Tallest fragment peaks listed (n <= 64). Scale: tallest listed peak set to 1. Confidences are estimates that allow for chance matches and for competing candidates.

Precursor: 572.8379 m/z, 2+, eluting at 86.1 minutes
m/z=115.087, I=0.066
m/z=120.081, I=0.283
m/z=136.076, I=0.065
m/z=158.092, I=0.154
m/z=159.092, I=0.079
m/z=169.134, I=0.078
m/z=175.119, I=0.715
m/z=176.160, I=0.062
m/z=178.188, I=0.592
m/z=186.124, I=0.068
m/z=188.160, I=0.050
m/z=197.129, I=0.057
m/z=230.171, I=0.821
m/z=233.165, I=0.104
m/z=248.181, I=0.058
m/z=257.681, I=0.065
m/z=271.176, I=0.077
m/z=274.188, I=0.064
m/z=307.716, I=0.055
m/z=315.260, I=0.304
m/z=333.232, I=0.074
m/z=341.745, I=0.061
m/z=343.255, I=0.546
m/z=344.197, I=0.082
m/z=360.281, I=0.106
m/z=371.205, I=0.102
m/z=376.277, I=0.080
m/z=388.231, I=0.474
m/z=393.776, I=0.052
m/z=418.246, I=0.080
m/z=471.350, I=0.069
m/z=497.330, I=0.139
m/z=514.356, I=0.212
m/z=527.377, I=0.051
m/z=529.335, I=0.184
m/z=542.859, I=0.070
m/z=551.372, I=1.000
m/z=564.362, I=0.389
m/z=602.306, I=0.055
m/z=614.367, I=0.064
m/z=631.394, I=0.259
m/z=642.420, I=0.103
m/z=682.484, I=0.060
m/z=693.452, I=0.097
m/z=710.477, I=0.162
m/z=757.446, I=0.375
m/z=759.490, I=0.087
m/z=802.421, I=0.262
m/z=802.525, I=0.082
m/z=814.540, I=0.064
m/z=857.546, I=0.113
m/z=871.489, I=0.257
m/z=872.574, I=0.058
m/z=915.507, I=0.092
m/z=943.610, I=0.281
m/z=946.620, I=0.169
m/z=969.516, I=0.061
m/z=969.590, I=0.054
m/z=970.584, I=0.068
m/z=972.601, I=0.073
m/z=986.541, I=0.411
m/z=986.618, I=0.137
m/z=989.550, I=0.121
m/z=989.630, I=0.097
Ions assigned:
- 175.119: y1
- 274.188: y2
- 388.231: y3
- 802.421: y6
- 343.255: b1
- 529.335: b2
- 642.420: b3
- 757.446: b4
- 871.489: b5
- 158.092: y1-NH3
- 371.205: y3-NH3
- 315.260: a1
- 159.092: Imm-W
- 230.171: cleaved tag
Interpretation: (+229.16)-IWLDNVR - 0.98
Monoisotopic mass: 1143.6603 Da
Matched intensity: 39%
Cleavages seen: 6 of 6
Neutral mass: 1143.661 Da
Order not fixed by the main ion series: none

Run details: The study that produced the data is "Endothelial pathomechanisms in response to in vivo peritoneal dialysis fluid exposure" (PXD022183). Species sampled: Homo sapiens. Cleaved with trypsin. Instrument used: Q Exactive. Fragmentation used: HCD.